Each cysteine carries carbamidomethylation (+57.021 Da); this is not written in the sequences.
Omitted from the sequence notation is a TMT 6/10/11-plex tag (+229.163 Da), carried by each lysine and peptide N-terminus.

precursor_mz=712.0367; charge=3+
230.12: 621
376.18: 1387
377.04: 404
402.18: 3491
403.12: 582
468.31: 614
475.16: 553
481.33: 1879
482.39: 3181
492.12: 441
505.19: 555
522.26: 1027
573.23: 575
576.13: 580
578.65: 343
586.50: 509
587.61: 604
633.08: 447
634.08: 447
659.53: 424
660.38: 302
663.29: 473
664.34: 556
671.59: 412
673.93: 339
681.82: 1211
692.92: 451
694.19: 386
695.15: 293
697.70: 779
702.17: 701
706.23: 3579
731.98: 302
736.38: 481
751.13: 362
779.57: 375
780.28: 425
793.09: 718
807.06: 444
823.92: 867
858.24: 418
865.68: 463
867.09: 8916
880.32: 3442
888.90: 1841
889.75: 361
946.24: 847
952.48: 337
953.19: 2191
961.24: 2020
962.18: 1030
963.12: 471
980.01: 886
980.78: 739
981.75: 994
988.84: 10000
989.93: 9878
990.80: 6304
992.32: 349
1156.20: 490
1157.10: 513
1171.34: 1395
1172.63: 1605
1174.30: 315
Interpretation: GDSSSSGRPLPACQEK [high, 99%]
Theoretical neutral mass: 2133.0890 Da; From protein: Endosome/lysosome-associated apoptosis and autophagy regulator family member 2 (Elapor2, Q3UZV7); Location: 48-63; Termini: one end was not made by the enzyme; Order not shown by the fragments: G1-D2, P9-L10, P11-A12
Peaks accounted for: y1 at 376.18, y1 iso1 at 377.04, b2 at 402.18, b2 iso1 at 403.12, y6 2+ at 481.33, b8 2+ at 482.39, y2 at 505.19, b4 at 576.13, y3 at 633.08, y9 2+ at 664.34, y10 2+ at 692.92, precursor-H2O 3+ at 706.23, y11 2+ at 736.38, b13 2+ at 751.13, y4 at 793.09, b7 at 807.06, y13 2+ at 823.92, y14 2+ at 867.09, b15 2+ at 880.32, b8-NH3 at 946.24, y6 at 961.24, y6 iso1 at 962.18, y8 at 1171.34

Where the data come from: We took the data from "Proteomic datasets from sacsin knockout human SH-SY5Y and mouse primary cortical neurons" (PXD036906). Sample source (organism): Mus musculus. The protease used was trypsin. Fragmentation = CID. The fragment scans are low resolution (about ±0.5 m/z).